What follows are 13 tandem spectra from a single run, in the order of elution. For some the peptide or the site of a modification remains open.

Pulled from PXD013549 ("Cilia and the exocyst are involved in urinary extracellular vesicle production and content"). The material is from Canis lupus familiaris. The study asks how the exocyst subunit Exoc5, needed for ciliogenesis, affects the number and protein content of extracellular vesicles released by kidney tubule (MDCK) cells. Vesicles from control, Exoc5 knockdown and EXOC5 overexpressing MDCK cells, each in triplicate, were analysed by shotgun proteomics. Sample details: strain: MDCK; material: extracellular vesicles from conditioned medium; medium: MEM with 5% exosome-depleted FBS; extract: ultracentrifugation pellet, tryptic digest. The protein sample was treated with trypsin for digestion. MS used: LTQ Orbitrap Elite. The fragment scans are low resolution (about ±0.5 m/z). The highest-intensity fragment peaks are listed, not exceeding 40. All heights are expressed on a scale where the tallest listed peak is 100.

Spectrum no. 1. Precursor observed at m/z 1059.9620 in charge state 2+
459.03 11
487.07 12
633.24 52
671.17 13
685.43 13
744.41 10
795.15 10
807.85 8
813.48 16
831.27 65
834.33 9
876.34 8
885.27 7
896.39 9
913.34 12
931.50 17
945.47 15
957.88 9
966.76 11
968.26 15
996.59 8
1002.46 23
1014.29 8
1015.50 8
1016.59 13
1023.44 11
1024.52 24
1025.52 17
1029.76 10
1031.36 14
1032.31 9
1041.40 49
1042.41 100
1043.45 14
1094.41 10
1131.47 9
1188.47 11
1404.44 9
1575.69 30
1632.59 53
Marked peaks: y9 at 1188.47; y11 +SE at 1404.44; y13 +PM at 1632.59; y14++ +H at 885.27; y15++ +Y at 966.76; y16++ +A at 1002.46; b4 at 487.07; b8 at 931.50; b9 +Y at 1094.41; y13-H2O++ at 807.85; y14-H2O++ at 876.34; y15-H2O++ at 957.88; b8-H2O at 913.34; a4 at 459.03
Candidate: DAYHPMSEYPTYHTH[+57.0215]GR (prob. 20%) / DAYHPMSEYPTYH[+57.0215]THGR (prob. 20%)

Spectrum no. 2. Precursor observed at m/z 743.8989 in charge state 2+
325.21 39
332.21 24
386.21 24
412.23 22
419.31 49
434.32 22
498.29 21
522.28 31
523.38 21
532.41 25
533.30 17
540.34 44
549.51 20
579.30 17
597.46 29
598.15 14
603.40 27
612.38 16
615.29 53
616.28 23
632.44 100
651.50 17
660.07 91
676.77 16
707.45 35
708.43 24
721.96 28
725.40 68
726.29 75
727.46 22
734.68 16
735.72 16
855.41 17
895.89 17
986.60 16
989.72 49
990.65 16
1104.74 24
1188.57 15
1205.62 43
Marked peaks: y6 at 632.44; y9 +NKD at 989.72; y10 +D at 1104.74; y11 +T at 1205.62; y11++ at 603.40; y12++ +I at 660.07; b5 at 498.29; b6 +N at 612.38; b8 +KD at 855.41; y11-NH3 at 1188.57; y9 isotope at 990.65
Candidate: PAITDNKDGTVTVR (prob. 90%)
Elemental formula: C62H107N19O23
Bonds covered: 6 of 13
Specificity: one end was not made by the enzyme
Order not fixed by the main ion series: P1-A2, K7-D8, G9-R14

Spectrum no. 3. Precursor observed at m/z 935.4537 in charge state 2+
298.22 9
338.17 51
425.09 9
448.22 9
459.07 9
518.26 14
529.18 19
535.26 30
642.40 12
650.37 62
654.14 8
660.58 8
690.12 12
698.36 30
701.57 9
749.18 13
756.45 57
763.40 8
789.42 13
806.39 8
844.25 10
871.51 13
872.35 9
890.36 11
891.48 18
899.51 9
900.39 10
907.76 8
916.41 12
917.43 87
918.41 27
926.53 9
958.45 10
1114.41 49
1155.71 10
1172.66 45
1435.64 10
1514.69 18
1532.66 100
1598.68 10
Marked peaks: y2 +YR at 338.17; y6 at 698.36; y8 +SD at 900.39; y10 +IT at 1114.41; y14 at 1598.68; b6 at 756.45; b10 at 1172.66; b14 at 1532.66; b10-NH3 at 1155.71; b14-H2O at 1514.69; parent-H2O++ at 926.53
Candidate: RDLAK[+57.0215]DITSDTSGDYR (prob. 15%) / [+57.0215]-RDLAKDITSDTSGDYR (prob. 10%) / RDLAKD[+57.0215]ITSDTSGDYR (prob. 10%)

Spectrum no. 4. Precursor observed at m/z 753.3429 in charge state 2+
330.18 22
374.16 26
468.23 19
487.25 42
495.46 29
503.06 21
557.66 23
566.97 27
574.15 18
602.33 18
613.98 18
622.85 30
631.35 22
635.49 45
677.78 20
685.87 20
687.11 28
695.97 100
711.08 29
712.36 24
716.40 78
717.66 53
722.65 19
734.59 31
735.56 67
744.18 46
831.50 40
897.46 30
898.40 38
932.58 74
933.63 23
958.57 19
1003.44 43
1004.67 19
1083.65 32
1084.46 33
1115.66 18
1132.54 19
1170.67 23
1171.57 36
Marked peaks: y4 at 487.25; y5 +D at 602.33; y6 +N at 716.40; y7 +D at 831.50; y8 +T at 932.58; y9 +A at 1003.44; y10++ +E at 566.97; y11++ +E at 631.35; y12++ +E at 695.97; b4 at 503.06; b5 +A at 574.15; b3 or y3 at 374.16; y10 or b10 at 1132.54; parent-H2O++ at 744.18; y8 isotope at 933.63
Candidate: DEEEATDNDLRAK (prob. 99%)
Elemental formula: C59H96N18O28
Bonds covered: 9 of 12
Specificity: one end was not made by the enzyme
Order not fixed by the main ion series: L10-K13

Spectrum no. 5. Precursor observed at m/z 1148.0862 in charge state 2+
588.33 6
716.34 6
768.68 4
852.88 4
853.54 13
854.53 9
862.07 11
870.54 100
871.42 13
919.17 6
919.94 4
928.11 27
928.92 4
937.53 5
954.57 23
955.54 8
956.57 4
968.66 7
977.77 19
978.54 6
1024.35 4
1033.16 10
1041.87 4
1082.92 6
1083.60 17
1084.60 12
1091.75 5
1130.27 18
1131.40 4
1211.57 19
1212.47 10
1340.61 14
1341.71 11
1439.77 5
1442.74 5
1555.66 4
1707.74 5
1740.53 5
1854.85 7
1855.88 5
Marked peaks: y5 at 588.33; y6 +Q at 716.34; y7 +H at 853.54; y8 +T at 954.57; y9 +E at 1083.60; y10 +K at 1211.57; y11 +E at 1340.61; y12 +V at 1439.77; y15++ +GEN at 870.54; y16 +N[+0.9840] at 1854.85; y16++ at 928.11; y17++ +V at 977.77; y18++ +E at 1041.87; y19++ +V at 1091.75; b13 at 1442.74; b15 +HQ at 1707.74; y18-H2O++ at 1033.16; y7 isotope at 854.53; y16 isotope at 1855.88
Candidate: LVEVN[+0.9840]GENVEKETHQQVVSR (prob. 95%) / LVEVNGEN[+0.9840]VEKETHQQVVSR (prob. 5%)
Elemental formula: C96H159N29O36
Bonds covered: 13 of 19
Order not fixed by the main ion series: G6-N8, Q16-R20

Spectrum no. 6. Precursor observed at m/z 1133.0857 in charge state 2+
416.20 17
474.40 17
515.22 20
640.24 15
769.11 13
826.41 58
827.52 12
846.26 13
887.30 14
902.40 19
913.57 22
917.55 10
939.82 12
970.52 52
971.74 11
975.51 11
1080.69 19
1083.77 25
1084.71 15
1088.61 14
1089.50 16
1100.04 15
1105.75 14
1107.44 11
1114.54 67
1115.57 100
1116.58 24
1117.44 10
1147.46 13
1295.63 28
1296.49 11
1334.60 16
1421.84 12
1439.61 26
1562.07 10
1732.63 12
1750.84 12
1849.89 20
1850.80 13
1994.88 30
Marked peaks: y4 at 416.20; y5 +V at 515.22; y8 +PTI at 826.41; y9 +S at 913.57; y10 +G at 970.52; y11 +L at 1083.77; b4 at 474.40; b13 at 1295.63; b15 +GS at 1439.61; b18 +PTI at 1750.84; b19 +V at 1849.89; b11-H2O at 1107.44; b14-H2O at 1334.60; b15-H2O at 1421.84; b8-H2O or y18++ at 846.26; y8 isotope at 827.52; y11 isotope at 1084.71; b13 isotope at 1296.49; b19 isotope at 1850.80
Candidate: [+57.0215]-TTITTTTSSSSGLGSPTIVGSPR (prob. 30%)

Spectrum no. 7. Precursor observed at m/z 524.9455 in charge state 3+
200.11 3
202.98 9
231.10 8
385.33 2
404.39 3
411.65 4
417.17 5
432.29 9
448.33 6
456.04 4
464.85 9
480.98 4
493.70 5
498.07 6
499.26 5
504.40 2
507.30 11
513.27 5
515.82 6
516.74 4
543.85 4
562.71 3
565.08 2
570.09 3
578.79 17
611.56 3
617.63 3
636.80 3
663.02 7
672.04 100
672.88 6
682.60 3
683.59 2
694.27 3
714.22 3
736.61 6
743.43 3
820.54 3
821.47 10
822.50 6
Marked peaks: y6 at 743.43; y8++ +GK at 464.85; y10++ +LD at 578.79; y11++ +W at 672.04; y12++ +E at 736.61; b2 +TE at 231.10; b3 +W at 417.17; y4-H2O at 432.29; a2 at 202.98
Candidate: TEWLDGKH[+57.0215]VVFGK (prob. 55%) / TEWLDGK[+57.0215]HVVFGK (prob. 5%)

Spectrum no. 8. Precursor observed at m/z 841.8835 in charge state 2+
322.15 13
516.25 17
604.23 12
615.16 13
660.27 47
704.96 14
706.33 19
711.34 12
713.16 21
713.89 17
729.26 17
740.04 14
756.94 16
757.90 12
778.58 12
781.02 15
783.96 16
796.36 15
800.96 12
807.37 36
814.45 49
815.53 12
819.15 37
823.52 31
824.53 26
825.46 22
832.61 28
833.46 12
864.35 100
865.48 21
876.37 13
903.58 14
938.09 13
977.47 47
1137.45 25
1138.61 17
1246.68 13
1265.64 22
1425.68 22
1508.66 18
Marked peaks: y2 +FR at 322.15; y4 +GH at 516.25; y6 +GS at 660.27; y7 +F at 807.37; y8 +G at 864.35; y9 +L at 977.47; y10 +C[+57.0215] at 1137.45; y11 +Q at 1265.64; y12 +C[+57.0215] at 1425.68; y13++ +S at 756.94; b5 at 706.33; b6 +L at 819.15; b7 +G at 876.37; b13 at 1508.66; y8 isotope at 865.48; y10 isotope at 1138.61
Candidate: [+57.0215]-LSC[+57.0215]QC[+57.0215]LGFGSGHFR (prob. 85%)
Elemental formula: C71H107N23O21S2
Bonds covered: 11 of 13
Order not fixed by the main ion series: G9-S10, G11-H12

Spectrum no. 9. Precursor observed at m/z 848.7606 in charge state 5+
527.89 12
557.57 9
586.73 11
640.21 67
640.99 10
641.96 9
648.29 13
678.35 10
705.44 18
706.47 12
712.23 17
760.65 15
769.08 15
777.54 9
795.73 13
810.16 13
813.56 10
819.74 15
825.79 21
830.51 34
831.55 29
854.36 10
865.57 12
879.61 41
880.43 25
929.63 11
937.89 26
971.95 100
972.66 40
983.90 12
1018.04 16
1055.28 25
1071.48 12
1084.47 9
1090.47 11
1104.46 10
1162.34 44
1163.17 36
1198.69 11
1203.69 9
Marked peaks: none
Candidate: no reliable match

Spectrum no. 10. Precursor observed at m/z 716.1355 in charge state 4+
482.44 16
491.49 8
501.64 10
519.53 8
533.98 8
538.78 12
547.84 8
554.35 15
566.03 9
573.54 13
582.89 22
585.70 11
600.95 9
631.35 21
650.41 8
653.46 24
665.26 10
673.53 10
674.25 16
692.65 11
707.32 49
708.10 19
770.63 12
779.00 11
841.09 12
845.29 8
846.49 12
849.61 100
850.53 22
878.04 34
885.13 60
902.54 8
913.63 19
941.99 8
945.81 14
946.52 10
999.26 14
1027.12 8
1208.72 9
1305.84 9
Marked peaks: y10 at 1208.72; y11 +P at 1305.84; y11++ at 653.46; y15++ at 849.61; y16++ +A at 885.13; y17++ +L at 941.99; b10++ at 582.89; b11++ +P at 631.35; b14++ +GTH at 779.00; y8-H2O at 946.52
Candidate: [+57.0215]-RKPADLQNLAPGTHPPFITFNNEVK (prob. 20%) / RKPADLQNLAPGTH[+57.0215]PPFITFNNEVK (prob. 10%) / RK[+57.0215]PADLQNLAPGTHPPFITFNNEVK (prob. 5%)

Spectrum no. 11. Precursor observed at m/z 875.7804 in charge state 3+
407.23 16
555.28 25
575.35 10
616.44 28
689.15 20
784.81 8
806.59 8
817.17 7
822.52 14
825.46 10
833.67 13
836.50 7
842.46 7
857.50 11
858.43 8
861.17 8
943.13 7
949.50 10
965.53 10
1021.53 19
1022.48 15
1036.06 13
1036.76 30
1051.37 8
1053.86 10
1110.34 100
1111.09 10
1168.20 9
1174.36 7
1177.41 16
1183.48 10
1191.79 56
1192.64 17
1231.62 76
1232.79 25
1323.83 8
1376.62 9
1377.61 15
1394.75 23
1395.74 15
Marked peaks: y3 +YPK at 407.23; y7 at 806.59; y9 +SQ at 1021.53; y11 +PI at 1231.62; y20++ at 1036.06; y23++ +PAN at 1177.41; b6 at 555.28; b9 +PAI at 836.50; b10 +L at 949.50; b14 at 1323.83; b15 +A at 1394.75; b22++ at 1053.86; b23++ +L at 1110.34; b24++ +Y at 1191.79; y18-H2O++ at 943.13; y23-H2O++ at 1168.20; y11++ or y5-H2O at 616.44; y9 isotope at 1022.48; y11 isotope at 1232.79; b15 isotope at 1395.74
Candidate: SANPANPAILSEASAPISQDGNLYPK (prob. 90%)
Elemental formula: C114H181N31O40
Bonds covered: 11 of 25
Specificity: one end was not made by the enzyme
Order not fixed by the main ion series: S1-N3, P4-N6, P7-I9, S11-S14, P16-I17, S18-Q19, D20-N22, P25-K26

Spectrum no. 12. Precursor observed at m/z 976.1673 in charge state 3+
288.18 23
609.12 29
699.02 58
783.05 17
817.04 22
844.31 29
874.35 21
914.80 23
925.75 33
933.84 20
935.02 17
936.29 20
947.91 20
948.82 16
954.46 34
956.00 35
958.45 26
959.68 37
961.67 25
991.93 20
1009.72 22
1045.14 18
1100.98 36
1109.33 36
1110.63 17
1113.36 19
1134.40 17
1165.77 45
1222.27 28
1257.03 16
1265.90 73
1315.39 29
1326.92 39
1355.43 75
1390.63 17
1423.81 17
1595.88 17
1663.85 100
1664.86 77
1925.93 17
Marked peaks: none
Candidate: no reliable match

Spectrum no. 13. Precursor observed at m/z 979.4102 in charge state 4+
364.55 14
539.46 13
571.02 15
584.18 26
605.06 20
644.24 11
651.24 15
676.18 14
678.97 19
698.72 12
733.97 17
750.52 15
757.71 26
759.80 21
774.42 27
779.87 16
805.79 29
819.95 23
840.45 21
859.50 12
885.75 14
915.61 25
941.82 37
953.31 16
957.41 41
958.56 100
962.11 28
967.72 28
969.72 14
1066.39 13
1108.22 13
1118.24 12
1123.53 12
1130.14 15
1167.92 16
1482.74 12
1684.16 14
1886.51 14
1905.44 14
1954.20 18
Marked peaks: none
Candidate: no peptide assigned